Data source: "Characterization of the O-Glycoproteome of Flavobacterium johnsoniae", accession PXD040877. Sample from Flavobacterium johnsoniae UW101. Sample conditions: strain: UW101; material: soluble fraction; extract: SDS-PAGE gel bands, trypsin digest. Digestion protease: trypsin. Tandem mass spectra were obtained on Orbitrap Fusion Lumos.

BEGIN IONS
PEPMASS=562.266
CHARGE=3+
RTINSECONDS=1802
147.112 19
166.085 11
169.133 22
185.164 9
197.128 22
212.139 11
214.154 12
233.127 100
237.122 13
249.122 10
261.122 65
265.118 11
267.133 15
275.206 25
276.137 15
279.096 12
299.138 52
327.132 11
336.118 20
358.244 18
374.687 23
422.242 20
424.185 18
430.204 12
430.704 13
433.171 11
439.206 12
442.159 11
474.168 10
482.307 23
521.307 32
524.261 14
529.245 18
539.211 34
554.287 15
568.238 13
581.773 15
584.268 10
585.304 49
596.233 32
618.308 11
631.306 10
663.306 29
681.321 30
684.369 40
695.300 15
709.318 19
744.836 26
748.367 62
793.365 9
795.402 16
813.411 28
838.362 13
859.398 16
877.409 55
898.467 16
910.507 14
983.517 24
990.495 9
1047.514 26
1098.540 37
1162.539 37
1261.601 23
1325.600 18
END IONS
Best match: VPYYDGLEYYM(+15.99)KK (very strong)
PTMs: oxidation on M11
Chemical formula: C80H113N15O23S
Calculated monoisotopic mass: 1683.7854 Da
Backbone bonds with an ion: 12 of 12
Source protein: Glycoside hydrolase family 92 (Fjoh_2358, A5FHD9)
Location: 476-488
Protein's organism: Flavobacterium johnsoniae
Ions assigned: y5 (748.367) | y6 (877.409) | y4 (585.304) | y5-CH4SO (684.369) | y9-CH4SO (1098.540) | y9 (1162.539) | int PYYD (539.211) | y4-CH4SO (521.307) | int PYYDG (596.233) | y10^2 (663.306) | y6-CH4SO (813.411) | y8 (1047.514) | y11^2 (744.836) | y2 (275.206) | y8-CH4SO (983.517) | y10-CH4SO (1261.601) | y5^2 (374.687) | b2 (197.128) | a2 (169.133) | y3 (422.242) | int YDG (336.118) | y1 (147.112) | int PYYDGL (709.318) | int PYY (424.185) | y10 (1325.600) | y12^3 (529.245) | y3-CH4SO (358.244) | y6-H2O (859.398) | b6 (695.300) | y9^2 (581.773) | y8^2 (524.261) | y6-H2O^2 isotope (430.704) | y6-H2O^2 (430.204) | y6^2 (439.206) | int YYD (442.159) | int YYM(+15.99) (474.168) | y10-CH4SO^2 (631.306) | y7 (990.495) | y12^2 (793.365)